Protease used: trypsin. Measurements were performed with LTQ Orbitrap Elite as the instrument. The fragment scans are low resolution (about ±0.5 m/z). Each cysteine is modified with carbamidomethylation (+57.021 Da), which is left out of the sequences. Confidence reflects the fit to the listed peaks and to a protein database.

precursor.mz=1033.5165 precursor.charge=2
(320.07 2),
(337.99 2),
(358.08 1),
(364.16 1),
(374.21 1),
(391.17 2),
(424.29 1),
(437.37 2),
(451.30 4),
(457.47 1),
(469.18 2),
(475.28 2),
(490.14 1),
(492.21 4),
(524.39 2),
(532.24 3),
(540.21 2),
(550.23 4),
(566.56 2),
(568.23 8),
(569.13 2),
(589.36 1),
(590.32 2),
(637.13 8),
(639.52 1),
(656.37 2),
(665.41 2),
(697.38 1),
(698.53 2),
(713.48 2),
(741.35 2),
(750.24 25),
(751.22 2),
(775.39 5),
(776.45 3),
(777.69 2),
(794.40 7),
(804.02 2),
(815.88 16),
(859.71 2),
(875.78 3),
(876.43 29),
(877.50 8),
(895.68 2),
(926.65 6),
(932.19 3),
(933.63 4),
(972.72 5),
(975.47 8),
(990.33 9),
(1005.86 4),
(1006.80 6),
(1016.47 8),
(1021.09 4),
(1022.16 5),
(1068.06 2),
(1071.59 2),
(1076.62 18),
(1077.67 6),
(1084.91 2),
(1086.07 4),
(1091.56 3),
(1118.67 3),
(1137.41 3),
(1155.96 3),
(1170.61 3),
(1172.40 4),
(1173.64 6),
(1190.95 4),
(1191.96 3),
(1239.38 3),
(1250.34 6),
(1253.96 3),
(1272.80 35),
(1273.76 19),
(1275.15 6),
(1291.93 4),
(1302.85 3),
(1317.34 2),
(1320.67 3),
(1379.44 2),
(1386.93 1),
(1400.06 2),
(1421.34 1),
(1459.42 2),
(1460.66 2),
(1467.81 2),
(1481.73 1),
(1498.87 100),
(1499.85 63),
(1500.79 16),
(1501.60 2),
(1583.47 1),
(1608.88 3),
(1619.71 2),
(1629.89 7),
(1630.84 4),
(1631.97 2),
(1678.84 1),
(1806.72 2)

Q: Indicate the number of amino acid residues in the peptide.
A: A total of 19 residues.

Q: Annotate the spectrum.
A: y5 = 475.28; y6 = 589.36; y7 = 775.39; y8 = 876.43; y9 = 975.47; y10 = 1076.62; y12 = 1272.80; y12(2+) = 637.13; y14 = 1498.87; y14(2+) = 750.24; y15 = 1629.89; y15(2+) = 815.88; b5 = 568.23; b7 = 794.40; b9 = 990.33; b10 = 1091.56; b15 = 1678.84; b17 = 1806.72; b5-H2O = 550.23; b5 13C = 569.13; y8 13C = 877.50; y10 13C = 1077.67; y12 13C = 1273.76; y14 13C = 1499.85; y15 13C = 1630.84

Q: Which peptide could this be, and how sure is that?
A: VSSYMPEPVTVTWNSGALK 99%

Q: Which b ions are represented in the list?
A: b5, b7, b9, b10, b15 and b17.

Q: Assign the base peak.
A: The peak at m/z 1498.87 belongs to y14, i.e. the last 14 residues (PEPVTVTWNSGALK), charge 1+.

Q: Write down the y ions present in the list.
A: y5, y6, y7, y8, y9, y10, y12, y14 and y15.